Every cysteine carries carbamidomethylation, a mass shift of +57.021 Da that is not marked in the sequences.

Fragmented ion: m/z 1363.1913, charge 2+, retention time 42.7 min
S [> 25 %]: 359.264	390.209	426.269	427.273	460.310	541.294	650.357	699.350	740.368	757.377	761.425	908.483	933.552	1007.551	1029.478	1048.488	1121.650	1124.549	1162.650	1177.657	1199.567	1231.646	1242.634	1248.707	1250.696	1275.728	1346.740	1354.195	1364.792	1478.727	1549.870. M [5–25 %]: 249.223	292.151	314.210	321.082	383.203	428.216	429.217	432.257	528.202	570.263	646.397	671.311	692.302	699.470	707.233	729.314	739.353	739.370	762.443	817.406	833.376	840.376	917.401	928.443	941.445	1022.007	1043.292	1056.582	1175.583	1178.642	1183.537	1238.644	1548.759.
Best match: IQALDSEGNTFSTLAGLVFDWTIVK, 99%
Chemical formula: C125H193N29O39; Protein match: Nuclear pore membrane glycoprotein 210 (Nup210, Q9QY81); Position in protein: 139-163; Species: Mus musculus; Measured neutral mass: 2724.368 Da; Order not fixed by the main ion series: I1-Q2, A3-L4, S6-E7, G8-N9, S12-L14, G16-L17, I23-K25
Assigned peaks:
y3 359.264
y4 460.310
y5 646.397
y6 761.425
y7 908.483
y8 1007.551
y10 1177.657
y11 1248.707
y14 1549.870
y23^2 1242.634
b4 426.269
b5 541.294
b7 757.377
b9 928.443
b10 1029.478
b15 1548.759
b7-H2O 739.370
precursor-H2O^2 1354.195
internal QALD 428.216

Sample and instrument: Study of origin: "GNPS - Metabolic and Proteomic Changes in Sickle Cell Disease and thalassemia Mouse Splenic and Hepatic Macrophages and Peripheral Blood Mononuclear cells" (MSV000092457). The sample was sourced from Mus musculus. The study asks how macrophage metabolism and proteome are reprogrammed in two mouse models of beta-globin disorders: Berkeley sickle cell mice (Berk-ss) and beta-thalassemia mice (Hbbth3/+). Both are compared with background C57BL6/J mice. Spleen macrophages, liver macrophages and peripheral blood mononuclear cells were profiled by metabolomics and proteomics. Digestion enzyme: trypsin. Source instrument: timsTOF Pro 2.